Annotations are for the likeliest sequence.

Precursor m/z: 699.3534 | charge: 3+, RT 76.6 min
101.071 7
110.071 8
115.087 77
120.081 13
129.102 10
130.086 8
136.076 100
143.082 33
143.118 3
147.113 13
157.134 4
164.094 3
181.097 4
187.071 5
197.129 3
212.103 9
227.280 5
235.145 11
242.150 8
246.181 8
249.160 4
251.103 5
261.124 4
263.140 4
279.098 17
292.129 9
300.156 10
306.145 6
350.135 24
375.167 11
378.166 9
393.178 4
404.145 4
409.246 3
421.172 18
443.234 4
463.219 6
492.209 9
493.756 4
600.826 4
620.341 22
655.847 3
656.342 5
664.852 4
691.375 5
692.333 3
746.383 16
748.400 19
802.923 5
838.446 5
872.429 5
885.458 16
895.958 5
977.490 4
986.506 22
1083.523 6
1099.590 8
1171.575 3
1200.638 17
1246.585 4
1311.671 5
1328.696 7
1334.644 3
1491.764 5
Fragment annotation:
147.113,y(1) +K
246.181,y(2) +V
409.246,y(3) +Y
620.341,y(5) +PN
691.375,y(6) +A
748.400,y(7) +G
885.458,y(8) +H
443.234,y(8)^2
986.506,y(9) +T
493.756,y(9)^2
1099.590,y(10) +I
1200.638,y(11) +T
600.826,y(11)^2
1328.696,y(12) +Q
664.852,y(12)^2
1491.764,y(13) +Y
746.383,y(13)^2
802.923,y(14)^2 +L
838.446,y(15)^2 +A
895.958,y(16)^2 +D
977.490,y(17)^2 +Y
143.082,b(1) +(carb)-V
306.145,b(2) +Y
421.172,b(3) +D
492.209,b(4) +A
129.102,y(1)-H2O
130.086,y(1)-NH3
1311.671,y(12)-NH3
655.847,y(12)-H2O^2
656.342,y(12)-NH3^2
115.087,a(1)
393.178,a(3)
187.071,internal DA
212.103,internal PN
235.145,internal YV-CO
251.103,internal YD-CO
263.140,internal YV
279.098,internal YD
292.129,internal YQ
300.156,internal DAL
350.135,internal YDA
375.167,internal PNY
463.219,internal YDAL
101.071,Q immonium
110.071,H immonium
136.076,Y immonium
ID: (carb)-VYDALYQTITHGAPNYVK
Chance of being right: 85%
Modifications: carbamylation on the N-terminus; Formula: C96H142N24O29; Error: +0.4 ppm; Explained intensity: 87%; Bonds covered: 16 of 17; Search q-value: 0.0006; Precursor neutral mass: 2095.038 Da; Stretches of unproven order: P14-N15

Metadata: Peptides were generated by digestion with trypsin. Fragmentation method: HCD.